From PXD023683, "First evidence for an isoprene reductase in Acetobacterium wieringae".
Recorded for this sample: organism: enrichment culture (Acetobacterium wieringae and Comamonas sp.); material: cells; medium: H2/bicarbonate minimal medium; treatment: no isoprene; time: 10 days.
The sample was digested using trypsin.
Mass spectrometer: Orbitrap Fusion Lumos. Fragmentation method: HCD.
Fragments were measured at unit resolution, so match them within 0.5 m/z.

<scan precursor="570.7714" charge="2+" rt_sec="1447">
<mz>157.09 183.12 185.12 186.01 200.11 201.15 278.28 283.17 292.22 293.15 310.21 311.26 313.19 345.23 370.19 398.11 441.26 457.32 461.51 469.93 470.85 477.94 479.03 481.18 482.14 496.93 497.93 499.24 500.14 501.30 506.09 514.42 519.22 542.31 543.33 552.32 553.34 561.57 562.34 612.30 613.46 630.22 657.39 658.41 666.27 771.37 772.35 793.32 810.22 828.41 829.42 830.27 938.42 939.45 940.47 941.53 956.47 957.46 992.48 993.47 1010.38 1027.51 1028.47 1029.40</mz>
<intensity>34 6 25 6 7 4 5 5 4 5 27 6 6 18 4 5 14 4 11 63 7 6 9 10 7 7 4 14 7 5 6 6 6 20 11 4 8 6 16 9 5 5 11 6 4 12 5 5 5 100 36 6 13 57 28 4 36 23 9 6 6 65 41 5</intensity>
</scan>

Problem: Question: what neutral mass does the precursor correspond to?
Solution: 1139.528 Da, calculated as (m/z − 1.00728) × 2.

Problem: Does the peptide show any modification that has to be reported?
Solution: Modifications to report: none.

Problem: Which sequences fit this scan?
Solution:
1. IAQGNDTMYK [0.99]

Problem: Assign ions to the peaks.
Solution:
* 310.21 = y2
* 441.26 = y3
* 542.31 = y4
* 657.39 = y5
* 771.37 = y6
* 828.41 = y7
* 956.47 = y8
* 479.03 = y8^2
* 1027.51 = y9
* 514.42 = y9^2
* 185.12 = b2
* 313.19 = b3
* 370.19 = b4
* 292.22 = y2-18
* 293.15 = y2-17
* 938.42 = y8-18
* 939.45 = y8-17
* 469.93 = y8-18^2
* 1010.38 = y9-17
* 157.09 = a2
* 658.41 = y5 isotope
* 772.35 = y6 isotope
* 829.42 = y7 isotope
* 940.47 = y8-17 isotope
* 957.46 = y8 isotope
* 1028.47 = y9 isotope